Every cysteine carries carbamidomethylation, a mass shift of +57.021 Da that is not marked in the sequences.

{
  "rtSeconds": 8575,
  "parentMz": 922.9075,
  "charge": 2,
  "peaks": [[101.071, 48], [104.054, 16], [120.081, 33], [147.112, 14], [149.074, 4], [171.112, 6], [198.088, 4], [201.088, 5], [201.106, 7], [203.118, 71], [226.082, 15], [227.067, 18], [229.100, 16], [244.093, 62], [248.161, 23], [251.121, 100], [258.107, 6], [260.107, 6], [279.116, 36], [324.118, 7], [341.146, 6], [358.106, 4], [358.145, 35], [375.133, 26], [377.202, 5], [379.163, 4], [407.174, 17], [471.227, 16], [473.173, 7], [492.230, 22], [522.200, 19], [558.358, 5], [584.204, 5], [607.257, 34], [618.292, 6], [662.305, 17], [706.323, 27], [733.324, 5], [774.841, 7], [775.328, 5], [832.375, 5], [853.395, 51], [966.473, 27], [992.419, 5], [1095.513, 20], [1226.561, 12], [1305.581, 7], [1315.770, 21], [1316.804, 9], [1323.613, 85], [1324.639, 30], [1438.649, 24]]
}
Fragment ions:
mz,ion
101.071,imm Q
104.054,imm M
120.081,imm F
147.112,y1
201.106,int. PM-CO
229.100,int. PM
244.093,int. QD
248.161,y2
251.121,a2
260.107,int. MQ
279.116,b2
341.146,int. QDP
358.145,int. PME
375.133,int. MQD
377.202,y3
407.174,b3
471.227,int. PMEI
473.173,int. DPME
492.230,y4
522.200,b4
607.257,y5
618.292,int. PMEIF
662.305,y11++
706.323,y6
774.841,y13-H2O++
853.395,y7
966.473,y8
992.419,b8
1095.513,y9
1226.561,y10
1323.613,y11
1438.649,y12
Best match: FMQDPMEIFVDDETK
Estimated confidence: 99%
PTMs: none
Theoretical neutral mass: 1843.8008 Da
Precursor error: -0.2 ppm
Intensity explained: 78%
Bonds covered: 13 of 14
From protein: Spliceosome RNA helicase DDX39B (DDX39B, Q13838)
Species: Homo sapiens
Observed mass: 1843.800 Da
Residues whose order the peaks leave open: F1-M2

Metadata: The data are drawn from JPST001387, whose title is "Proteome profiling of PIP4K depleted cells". The sample was sourced from Homo sapiens. Conditions of this sample: strain: U2OS; material: cells. Proteins were subjected to digestion with trypsin. MS used: Q Exactive.